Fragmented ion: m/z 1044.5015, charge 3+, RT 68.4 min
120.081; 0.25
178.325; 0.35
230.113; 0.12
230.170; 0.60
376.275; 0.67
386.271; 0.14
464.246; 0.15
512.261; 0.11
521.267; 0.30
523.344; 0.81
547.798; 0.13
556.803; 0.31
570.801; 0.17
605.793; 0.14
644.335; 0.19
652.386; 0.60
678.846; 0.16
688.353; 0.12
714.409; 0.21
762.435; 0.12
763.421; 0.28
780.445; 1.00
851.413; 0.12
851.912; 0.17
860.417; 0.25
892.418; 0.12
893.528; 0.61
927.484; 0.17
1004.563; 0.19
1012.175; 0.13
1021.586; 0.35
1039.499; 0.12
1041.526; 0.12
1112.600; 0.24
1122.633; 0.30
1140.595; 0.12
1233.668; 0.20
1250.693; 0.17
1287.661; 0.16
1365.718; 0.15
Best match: [TMT6plex]-RAGAEGSS[Phospho]NVFSM[Oxidation]FDQTQIQEFK[TMT6plex] (leaning) / [TMT6plex]-RAGAEGS[Phospho]SNVFSM[Oxidation]FDQTQIQEFK[TMT6plex] (doubtful)
The peaks do not settle the modification site.
Protein: Myosin regulatory light chain 11 (Myl11, P97457) | Taxon: Mus musculus
Fragment ions, taking the likeliest candidate: Imm-F at 120.081, internal-QT at 230.113, intact tag at 230.170, y1 at 376.275, b1 at 386.271, b8-98^2 at 464.246, b9-98^2 at 521.267, y2 at 523.344, b10-98^2 at 570.801, b11-98^2 at 644.335, y3 at 652.386, b5 at 714.409, y4-18 at 762.435, y4-17 at 763.421, y4 at 780.445, b15-98^2 at 892.418, y5 at 893.528, b8-98 at 927.484, y6-17 at 1004.563, y6 at 1021.586, b9-98 at 1041.526, y7 at 1122.633, b10-98 at 1140.595, y8-17 at 1233.668, y8 at 1250.693, b11-98 at 1287.661, y9 at 1365.718

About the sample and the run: The sample is from Mus musculus. Digestion of the proteins employed trypsin. MS used: Orbitrap Fusion Lumos.